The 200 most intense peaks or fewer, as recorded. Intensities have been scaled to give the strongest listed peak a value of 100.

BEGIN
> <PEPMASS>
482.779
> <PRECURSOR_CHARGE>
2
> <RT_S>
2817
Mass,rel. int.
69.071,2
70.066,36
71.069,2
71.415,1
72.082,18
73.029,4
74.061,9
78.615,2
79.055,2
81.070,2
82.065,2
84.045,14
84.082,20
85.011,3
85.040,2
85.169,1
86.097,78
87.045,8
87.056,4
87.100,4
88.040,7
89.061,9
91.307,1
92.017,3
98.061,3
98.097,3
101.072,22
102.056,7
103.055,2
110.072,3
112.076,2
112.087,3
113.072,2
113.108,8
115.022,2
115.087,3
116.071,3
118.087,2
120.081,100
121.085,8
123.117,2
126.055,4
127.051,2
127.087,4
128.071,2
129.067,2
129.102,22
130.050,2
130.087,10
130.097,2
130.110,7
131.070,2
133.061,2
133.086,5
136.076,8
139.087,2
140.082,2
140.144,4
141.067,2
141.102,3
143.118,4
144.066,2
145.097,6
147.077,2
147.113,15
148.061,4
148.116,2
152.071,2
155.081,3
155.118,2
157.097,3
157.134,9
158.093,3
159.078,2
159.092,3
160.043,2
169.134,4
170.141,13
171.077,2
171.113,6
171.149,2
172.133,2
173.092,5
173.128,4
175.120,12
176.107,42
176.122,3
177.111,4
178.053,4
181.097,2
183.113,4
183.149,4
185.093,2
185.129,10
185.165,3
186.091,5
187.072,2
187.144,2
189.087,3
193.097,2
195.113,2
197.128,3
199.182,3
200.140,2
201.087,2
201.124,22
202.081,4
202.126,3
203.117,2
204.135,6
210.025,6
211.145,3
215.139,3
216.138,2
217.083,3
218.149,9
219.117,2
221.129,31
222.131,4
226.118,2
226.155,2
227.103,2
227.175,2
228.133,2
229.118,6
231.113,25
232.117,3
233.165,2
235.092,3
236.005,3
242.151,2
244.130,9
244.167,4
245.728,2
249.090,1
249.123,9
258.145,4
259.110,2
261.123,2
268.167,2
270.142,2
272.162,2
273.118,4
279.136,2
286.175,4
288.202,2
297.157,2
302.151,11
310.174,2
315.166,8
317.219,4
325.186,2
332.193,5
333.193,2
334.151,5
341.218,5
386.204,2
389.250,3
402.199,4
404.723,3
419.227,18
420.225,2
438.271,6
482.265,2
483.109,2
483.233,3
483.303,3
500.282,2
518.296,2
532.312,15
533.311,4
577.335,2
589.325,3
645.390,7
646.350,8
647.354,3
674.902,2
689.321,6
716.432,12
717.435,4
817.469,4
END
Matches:
- FTALLSNAK | 0.99
Mods: none
Theoretical neutral mass: 963.5389 Da
Organism: Mycolicibacterium smegmatis
Observed mass: 963.543 Da
Fragment matches:
74.061: imm. T
84.082: imm. K-NH3
86.097: imm. L/I
87.056: imm. N
87.100: imm. L/I M+1
120.081: imm. F
121.085: imm. F M+1
129.102: y1-H2O
130.087: y1-NH3
145.097: TA-CO internal
147.113: y1
148.116: y1 M+1
155.081: TA-H2O internal
157.134: AL-CO internal
173.092: TA internal
185.129: AL internal
199.182: LL-CO internal
200.140: y2-H2O
201.124: y2-NH3
202.081: SN internal
202.126: y2-NH3 M+1
218.149: y2
221.129: a2
222.131: a2 M+1
227.175: LL internal
231.113: b2-H2O
232.117: b2-H2O M+1
249.123: b2
258.145: y5-NH3^2
268.167: TAL-H2O internal
273.118: SNA internal
286.175: TAL internal
302.151: b3-H2O
315.166: y3-NH3
332.193: y3
386.204: LSNA internal
402.199: y4-NH3
419.227: y4
532.312: y5
533.311: y5 M+1
645.390: y6
716.432: y7
717.435: y7 M+1
817.469: y8

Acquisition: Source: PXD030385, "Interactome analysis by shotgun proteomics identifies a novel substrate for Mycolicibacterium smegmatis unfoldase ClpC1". Species of origin: Mycolicibacterium smegmatis MC2 155. For digestion, trypsin was used. What were the spectra measured on? Q Exactive.